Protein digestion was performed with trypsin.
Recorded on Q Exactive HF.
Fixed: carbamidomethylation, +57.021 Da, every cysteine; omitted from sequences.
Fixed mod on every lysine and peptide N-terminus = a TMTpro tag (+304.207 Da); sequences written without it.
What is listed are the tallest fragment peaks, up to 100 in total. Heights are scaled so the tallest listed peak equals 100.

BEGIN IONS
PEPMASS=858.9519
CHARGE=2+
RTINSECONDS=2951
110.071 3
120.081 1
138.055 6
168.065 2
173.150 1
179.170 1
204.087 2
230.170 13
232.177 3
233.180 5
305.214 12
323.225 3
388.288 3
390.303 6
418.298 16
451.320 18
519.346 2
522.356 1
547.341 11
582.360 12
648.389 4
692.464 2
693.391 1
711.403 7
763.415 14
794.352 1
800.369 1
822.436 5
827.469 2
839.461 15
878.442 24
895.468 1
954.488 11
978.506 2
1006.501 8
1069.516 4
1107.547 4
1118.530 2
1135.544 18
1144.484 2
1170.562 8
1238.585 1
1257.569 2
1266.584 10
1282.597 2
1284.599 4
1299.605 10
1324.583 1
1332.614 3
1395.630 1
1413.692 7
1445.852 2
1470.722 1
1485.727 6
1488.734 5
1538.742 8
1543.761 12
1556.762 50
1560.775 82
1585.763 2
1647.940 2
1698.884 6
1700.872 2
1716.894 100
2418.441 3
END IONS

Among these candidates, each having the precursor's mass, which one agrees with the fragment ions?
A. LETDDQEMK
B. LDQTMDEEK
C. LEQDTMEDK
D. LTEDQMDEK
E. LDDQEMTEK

LETDDQEMK (A).

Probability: 0.99
Annotated peaks: 451.32 -> y1, 582.36 -> y2, 711.40 -> y3, 839.46 -> y4, 954.49 -> y5, 1069.52 -> y6, 1170.56 -> y7, 1299.61 -> y8, 418.30 -> b1, 547.34 -> b2, 648.39 -> b3, 763.42 -> b4, 878.44 -> b5, 1006.50 -> b6, 1135.54 -> b7, 1266.58 -> b8, 693.39 -> y3-H2O, 822.44 -> y4-NH3, 390.30 -> a1, 519.35 -> a2, 978.51 -> a6, 1107.55 -> a7, 1238.59 -> a8, 1716.89 -> precursor, 305.21 -> tag ion